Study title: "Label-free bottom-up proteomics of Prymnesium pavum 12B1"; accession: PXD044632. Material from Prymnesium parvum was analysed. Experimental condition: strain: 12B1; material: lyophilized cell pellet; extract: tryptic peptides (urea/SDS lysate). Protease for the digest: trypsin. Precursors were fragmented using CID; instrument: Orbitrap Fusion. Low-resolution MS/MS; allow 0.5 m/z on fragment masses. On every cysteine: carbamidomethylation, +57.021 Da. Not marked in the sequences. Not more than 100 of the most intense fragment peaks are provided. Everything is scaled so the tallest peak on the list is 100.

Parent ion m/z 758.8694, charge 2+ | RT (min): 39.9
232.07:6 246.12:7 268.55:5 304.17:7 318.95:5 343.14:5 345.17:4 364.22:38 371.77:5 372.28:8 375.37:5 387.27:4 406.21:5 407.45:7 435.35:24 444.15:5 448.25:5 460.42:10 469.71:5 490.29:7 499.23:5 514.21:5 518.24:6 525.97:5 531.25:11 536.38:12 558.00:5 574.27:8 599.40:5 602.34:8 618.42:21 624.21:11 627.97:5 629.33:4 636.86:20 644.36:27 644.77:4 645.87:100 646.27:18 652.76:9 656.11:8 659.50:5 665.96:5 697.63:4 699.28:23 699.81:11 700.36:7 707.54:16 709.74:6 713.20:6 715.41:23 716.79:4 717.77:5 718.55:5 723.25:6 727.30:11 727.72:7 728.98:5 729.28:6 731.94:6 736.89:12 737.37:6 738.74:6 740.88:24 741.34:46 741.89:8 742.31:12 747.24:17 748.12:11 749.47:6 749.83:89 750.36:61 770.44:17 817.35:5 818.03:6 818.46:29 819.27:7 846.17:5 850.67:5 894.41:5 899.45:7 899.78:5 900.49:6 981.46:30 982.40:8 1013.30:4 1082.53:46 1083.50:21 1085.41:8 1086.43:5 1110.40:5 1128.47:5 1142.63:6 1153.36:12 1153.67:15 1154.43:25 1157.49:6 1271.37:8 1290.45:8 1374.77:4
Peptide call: LLHATYAEGADEAR
How sure: high
Mods: none | Theoretical neutral mass: 1515.7318 Da | Mass error: -5.0 ppm | Intensity explained: 45% | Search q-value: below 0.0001 | Protein match: 3-hydroxyisobutyryl-coenzyme A hydrolase (AB1Y20_009378, A0AB34K3N7) | Location: 253-266 | Measured neutral mass: 1515.724 Da | Order not fixed by the main ion series: G9-A10, A13-R14
Matched peaks:
246.12  y2
364.22  b3
375.37  y3
407.45  a4
435.35  b4
490.29  y4
518.24  b5-H2O
536.38  b5
618.42  y6
645.87  y12²⁺
699.28  b6
729.28  y7-H2O
747.24  y7
748.12  y7 13C
749.83  precursor-H2O²⁺
770.44  b7
818.46  y8
819.27  y8 13C
899.45  b8
981.46  y9
982.40  y9 13C
1082.53  y10
1083.50  y10 13C
1142.63  b11
1153.67  y11